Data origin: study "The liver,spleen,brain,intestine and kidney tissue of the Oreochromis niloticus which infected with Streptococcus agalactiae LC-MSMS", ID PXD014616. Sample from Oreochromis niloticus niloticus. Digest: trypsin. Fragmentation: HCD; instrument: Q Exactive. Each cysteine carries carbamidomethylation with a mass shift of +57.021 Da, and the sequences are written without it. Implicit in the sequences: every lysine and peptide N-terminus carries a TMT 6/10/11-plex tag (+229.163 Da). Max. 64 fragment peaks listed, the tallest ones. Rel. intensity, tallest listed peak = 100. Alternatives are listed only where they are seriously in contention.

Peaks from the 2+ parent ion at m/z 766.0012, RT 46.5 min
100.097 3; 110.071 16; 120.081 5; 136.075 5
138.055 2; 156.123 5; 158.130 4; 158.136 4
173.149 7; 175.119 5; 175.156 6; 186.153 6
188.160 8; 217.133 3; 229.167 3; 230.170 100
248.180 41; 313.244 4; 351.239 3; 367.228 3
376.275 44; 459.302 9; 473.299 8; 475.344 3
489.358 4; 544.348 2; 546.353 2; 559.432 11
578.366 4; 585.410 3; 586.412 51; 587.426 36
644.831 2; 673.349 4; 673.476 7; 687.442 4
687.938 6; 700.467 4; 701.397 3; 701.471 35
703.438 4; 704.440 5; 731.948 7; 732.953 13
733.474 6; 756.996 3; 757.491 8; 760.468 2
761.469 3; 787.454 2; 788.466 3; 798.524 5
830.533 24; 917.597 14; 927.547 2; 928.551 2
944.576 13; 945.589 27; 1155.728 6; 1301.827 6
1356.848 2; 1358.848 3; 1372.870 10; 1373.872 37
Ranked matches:
* KNPFPLK, 0.99
Modified residues: only the fixed ones
Elemental formula: C65[13C]12H126N13[15N]3O15
Theoretical neutral mass: 1529.9902 Da
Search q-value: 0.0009
Protein's organism: Oreochromis niloticus
Measured neutral mass: 1529.988 Da
Order not shown by the fragments: none
Fragment ions: 376.275 y1; 489.358 y2; 586.412 y3; 733.474 y4; 830.533 y5; 944.576 y6; 587.426 b1; 701.471 b2; 798.524 b3; 945.589 b4; 473.299 b4^2; 1155.728 b6; 578.366 b6^2; 927.547 y6-NH3; 559.432 a1; 673.476 a2; 917.597 a4; 756.996 p-H2O^2; 757.491 p-NH3^2; 120.081 Imm-F; 230.170 cleaved tag; 928.551 y6-NH3 isotope